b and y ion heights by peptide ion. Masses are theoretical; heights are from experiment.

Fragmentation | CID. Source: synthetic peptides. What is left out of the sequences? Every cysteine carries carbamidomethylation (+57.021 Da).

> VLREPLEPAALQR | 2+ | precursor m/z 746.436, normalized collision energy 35
303.18 6 y2
328.20 1 y6(2+)
354.72 2 b6(2+)
369.26 19 b3
392.72 2 y7(2+)
416.26 3 y3
419.25 1 b7(2+)
467.77 3 b8(2+)
487.30 7 y4
497.79 1 y9(2+)
498.30 21 b4
503.29 5 b9(2+)
538.81 3 b10(2+)
558.34 3 y5
562.31 2 y10(2+)
595.36 5 b5
640.36 12 y11(2+)
655.39 100 y6
659.38 5 b12(2+)
696.90 8 y12(2+)
708.44 16 b6
784.43 7 y7
837.48 81 b7
897.52 5 y8
934.54 1 b8
994.57 78 y9
1005.57 5 b9
1076.61 12 b10
1123.61 26 y10
1189.69 14 b11
1317.75 20 b12

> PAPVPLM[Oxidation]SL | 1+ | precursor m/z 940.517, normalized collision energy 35
365.22 3 b4
366.17 4 y3
462.27 1 b5
575.36 3 b6
576.31 100 y5
675.37 1 y6
722.39 8 b7
772.43 63 y7
809.42 7 b8
843.46 2 y8

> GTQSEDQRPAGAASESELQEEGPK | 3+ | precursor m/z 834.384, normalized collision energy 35
244.17 2 y2
287.14 2 b3
301.19 16 y3
374.17 2 b4
400.71 1 y7(2+)
430.23 10 y4
451.70 1 b8(2+)
500.23 1 b9(2+)
503.21 4 b5
508.75 2 y9(2+)
535.75 3 b10(2+)
559.27 31 y5
564.26 3 b11(2+)
573.27 2 y10(2+)
599.78 28 b12(2+)
616.79 4 y11(2+)
618.24 10 b6
635.29 41 b13(2+)
652.30 5 y12(2+)
678.81 19 b14(2+)
687.33 47 y6
716.33 9 y14(2+)
743.33 42 b15(2+)
746.30 6 b7
786.85 27 b16(2+)
800.41 100 y7
851.37 26 b17(2+)
878.43 24 y17(2+)
902.40 35 b8
907.91 43 b18(2+)
929.46 30 y8
942.46 27 y18(2+)
971.94 35 b19(2+)
999.45 26 b9
1016.49 64 y9
1036.46 19 b20(2+)
1064.49 19 y20(2+)
1070.49 12 b10
1100.98 48 b21(2+)
1108.01 55 y21(2+)
1127.51 7 b11
1129.49 15 b22(2+)
1145.53 22 y10
1172.04 3 y22(2+)
1198.54 8 b12
1232.56 32 y11
1269.58 9 b13
1303.60 12 y12
1356.61 2 b14
1374.64 2 y13
1431.66 2 y14
1485.66 1 b15

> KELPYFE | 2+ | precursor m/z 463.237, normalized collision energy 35
148.06 23 y1
258.14 3 b2
295.13 38 y2
371.23 94 b3
389.71 14 b6(2+)
468.28 3 b4
555.24 100 y4
631.34 51 b5
668.33 10 y5
778.41 91 b6

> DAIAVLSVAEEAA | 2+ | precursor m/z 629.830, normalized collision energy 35
290.13 3 y3
300.16 9 b3
371.19 18 b4
419.18 6 y4
470.26 63 b5
490.21 24 y5
583.34 44 b6
589.28 13 y6
670.38 13 b7
676.31 42 y7
769.45 13 b8
789.40 100 y8
840.48 9 b9
888.47 8 y9
959.50 11 y10
969.53 7 b10
1098.57 16 b11
1169.60 4 b12

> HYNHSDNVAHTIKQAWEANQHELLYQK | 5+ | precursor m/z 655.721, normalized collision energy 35
252.10 2 b6(3+)
275.17 10 y2
276.62 24 b4(2+)
290.12 2 b7(3+)
301.13 24 b2
310.84 6 y7(3+)
320.14 18 b5(2+)
323.14 3 b8(3+)
353.53 6 y8(3+)
377.65 29 b6(2+)
391.54 4 y9(3+)
392.50 10 b10(3+)
397.23 20 y6(2+)
415.17 13 b3
426.19 28 b11(3+)
434.67 35 b7(2+)
438.23 31 y3
458.23 4 y11(3+)
463.88 11 b12(3+)
465.76 38 y7(2+)
484.20 60 b8(2+)
506.58 17 b13(3+)
519.72 27 b9(2+)
520.26 33 y12(3+)
529.79 8 y8(2+)
543.94 27 y13(3+)
549.27 29 b14(3+)
551.32 26 y4
552.23 25 b4
572.94 33 b15(3+)
586.63 11 y14(3+)
586.81 37 y9(2+)
588.25 28 b10(2+)
622.33 56 y10(2+)
629.32 100 y15(3+)
634.97 30 b16(3+)
638.78 98 b11(2+)
639.26 49 b5
664.40 35 y5
677.99 45 b17(3+)
686.85 73 y11(2+)
695.32 22 b12(2+)
700.70 47 y17(3+)
701.66 29 b18(3+)
739.68 64 b19(3+)
746.39 81 y18(3+)
754.29 46 b6
759.37 44 b13(2+)
770.07 99 y19(3+)
779.89 83 y12(2+)
782.37 38 b20(3+)
793.45 57 y6
803.09 29 y20(3+)
815.40 79 y13(2+)
823.40 17 b14(2+)
828.05 11 b21(3+)
841.10 64 y21(3+)
858.91 10 b15(2+)
868.33 22 b7
871.07 51 b22(3+)
879.43 97 y14(2+)
908.46 87 y23(3+)
930.50 28 y7
943.48 48 y15(2+)
946.45 57 b24(3+)
954.14 9 y24(3+)
967.40 11 b8
992.16 4 y25(3+)
1000.02 11 y16(2+)
1000.81 35 b25(3+)
1016.47 4 b17(2+)
1038.44 17 b9
1043.50 9 b26(3+)
1046.51 2 y26(3+)
1050.55 9 y17(2+)
1051.99 6 b18(2+)
1058.56 3 y8
1109.01 4 b19(2+)
1119.08 1 y18(2+)
1172.61 4 y9
1173.04 7 b20(2+)
1175.50 3 b10
1243.64 7 y10
1372.69 1 y11
1558.76 1 y12

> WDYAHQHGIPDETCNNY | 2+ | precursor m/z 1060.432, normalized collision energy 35
410.17 1 y3
554.75 1 b9(2+)
570.20 3 y4
603.28 2 b10(2+)
671.25 3 y5
673.27 5 b5
792.83 1 y13(2+)
800.29 4 y6
801.33 7 b6
828.35 4 y14(2+)
855.85 3 b14(2+)
909.88 14 y15(2+)
912.87 12 b15(2+)
938.39 12 b7
967.39 3 y16(2+)
969.89 28 b16(2+)
995.41 23 b8
1012.37 91 y8
1108.50 100 b9
1125.45 3 y9
1182.47 6 y10
1205.55 2 b10
1319.53 4 y11
1320.58 13 b11
1447.59 2 y12
1449.62 9 b12
1550.67 3 b13
1584.65 2 y13
1655.69 1 y14

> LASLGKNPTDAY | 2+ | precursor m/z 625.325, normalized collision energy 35
182.08 3 y1
185.13 4 b2
253.12 12 y2
272.16 10 b3
368.15 7 y3
385.24 12 b4
433.21 5 y8(2+)
441.76 1 b9(2+)
442.27 10 b5
469.19 4 y4
489.75 3 y9(2+)
499.27 20 b10(2+)
533.26 52 y10(2+)
534.79 100 b11(2+)
566.25 29 y5
568.78 11 y11(2+)
570.36 13 b6
680.29 13 y6
684.40 34 b7
781.46 2 b8
808.38 12 y7
865.41 83 y8
882.50 14 b9
978.49 11 y9
997.53 34 b10
1065.52 21 y10
1068.57 12 b11

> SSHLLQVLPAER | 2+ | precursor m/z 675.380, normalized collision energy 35
312.13 16 b3
375.20 2 y3
425.21 25 b4
463.28 1 y8(2+)
472.25 100 y4
488.28 2 b9(2+)
538.30 32 b5
585.34 51 y5
588.32 70 b11(2+)
631.86 6 y11(2+)
666.36 56 b6
684.40 30 y6
765.43 44 b7
812.46 54 y7
878.51 77 b8
925.55 56 y8
975.56 4 b9
1038.63 19 y9
1046.60 1 b10
1175.64 5 b11

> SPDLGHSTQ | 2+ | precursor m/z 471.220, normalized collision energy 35
147.08 28 y1
185.09 23 b2
248.12 11 y2
300.12 52 b3
304.15 8 b6(2+)
321.66 3 y6(2+)
335.16 10 y3
347.66 3 b7(2+)
379.18 27 y7(2+)
398.19 13 b8(2+)
413.20 42 b4
427.70 100 y8(2+)
529.24 85 y5
607.28 35 b6
642.32 44 y6
694.32 15 b7
757.35 66 y7
795.36 69 b8